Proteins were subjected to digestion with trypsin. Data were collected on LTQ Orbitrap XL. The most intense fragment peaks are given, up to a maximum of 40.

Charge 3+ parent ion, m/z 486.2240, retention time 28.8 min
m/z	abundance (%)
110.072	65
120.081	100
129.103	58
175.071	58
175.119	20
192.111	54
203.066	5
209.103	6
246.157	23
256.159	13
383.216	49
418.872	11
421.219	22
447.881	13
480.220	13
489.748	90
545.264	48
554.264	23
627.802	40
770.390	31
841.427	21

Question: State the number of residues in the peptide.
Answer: It has 13 residues.

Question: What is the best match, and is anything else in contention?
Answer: DSFEHAGSDKHAR, probability 99%

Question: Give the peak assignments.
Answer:
175.119	y1
246.157	y2
383.216	y3
192.111	y3^2
256.159	y4^2
770.390	y7
841.427	y8
421.219	y8^2
489.748	y9^2
554.264	y10^2
627.802	y11^2
418.872	y11^3
447.881	y12^3
203.066	b2
545.264	y10-18^2
175.071	a2
480.220	p-18^3
209.103	HA internal
110.072	imm H
120.081	imm F